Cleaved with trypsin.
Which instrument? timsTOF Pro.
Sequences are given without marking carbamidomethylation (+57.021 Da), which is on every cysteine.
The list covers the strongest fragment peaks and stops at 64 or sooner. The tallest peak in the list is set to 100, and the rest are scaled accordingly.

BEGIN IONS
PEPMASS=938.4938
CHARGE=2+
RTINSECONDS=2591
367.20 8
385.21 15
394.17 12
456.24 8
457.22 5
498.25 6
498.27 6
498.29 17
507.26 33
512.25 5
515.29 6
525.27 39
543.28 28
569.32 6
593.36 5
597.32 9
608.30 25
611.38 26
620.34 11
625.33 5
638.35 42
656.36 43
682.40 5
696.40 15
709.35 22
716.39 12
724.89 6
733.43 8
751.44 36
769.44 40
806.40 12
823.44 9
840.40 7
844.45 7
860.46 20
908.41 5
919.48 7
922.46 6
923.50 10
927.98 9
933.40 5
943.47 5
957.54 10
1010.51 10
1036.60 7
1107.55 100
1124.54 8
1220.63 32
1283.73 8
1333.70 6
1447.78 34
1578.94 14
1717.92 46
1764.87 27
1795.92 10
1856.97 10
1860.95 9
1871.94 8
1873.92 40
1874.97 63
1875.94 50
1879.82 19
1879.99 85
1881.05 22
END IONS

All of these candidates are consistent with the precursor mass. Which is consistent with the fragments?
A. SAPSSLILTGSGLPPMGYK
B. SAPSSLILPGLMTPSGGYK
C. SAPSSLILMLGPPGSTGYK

Selected: B, SAPSSLILPGLMTPSGGYK.

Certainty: very strong, 99%
Labelled peaks: 367.20 y3, 385.21 int. PSSL, 498.29 int. PSSLI, 525.27 b6-H2O, 543.28 b6, 608.30 y6, 611.38 int. PSSLIL, 638.35 b7-H2O, 656.36 b7, 709.35 y7, 751.44 b8-H2O, 769.44 b8, 840.40 y8, 923.50 b10, 1010.51 y10, 1036.60 b11, 1107.55 y11, 1220.63 y12, 1333.70 y13, 1717.92 y17